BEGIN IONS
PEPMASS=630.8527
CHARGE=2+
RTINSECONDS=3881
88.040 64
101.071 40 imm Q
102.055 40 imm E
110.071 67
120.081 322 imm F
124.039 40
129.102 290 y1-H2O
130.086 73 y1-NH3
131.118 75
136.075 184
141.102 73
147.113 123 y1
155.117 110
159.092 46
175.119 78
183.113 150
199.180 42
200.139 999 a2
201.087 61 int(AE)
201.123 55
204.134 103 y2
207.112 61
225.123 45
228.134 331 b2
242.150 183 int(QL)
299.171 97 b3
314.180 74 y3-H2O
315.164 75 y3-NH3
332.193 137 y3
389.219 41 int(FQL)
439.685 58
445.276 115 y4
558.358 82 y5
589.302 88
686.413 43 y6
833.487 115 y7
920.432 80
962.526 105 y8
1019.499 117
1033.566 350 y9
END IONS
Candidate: NIAEFQLIQGK - 0.99
Formula: C57H93N15O17 | Calculated mass: 1259.6874 Da | Explained intensity: 73% | Cleavages seen: 9 of 10 | Protein's organism: Nasonia vitripennis | Measured neutral mass: 1259.691 Da | Order not shown by the fragments: N1-I2

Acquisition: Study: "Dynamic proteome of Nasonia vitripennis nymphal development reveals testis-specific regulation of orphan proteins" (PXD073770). The sample was sourced from Nasonia vitripennis. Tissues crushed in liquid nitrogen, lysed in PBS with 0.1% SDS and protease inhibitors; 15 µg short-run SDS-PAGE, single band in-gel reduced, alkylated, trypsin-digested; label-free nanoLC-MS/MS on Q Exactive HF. Protease for the digest: trypsin. Analysis was carried out on Q Exactive HF.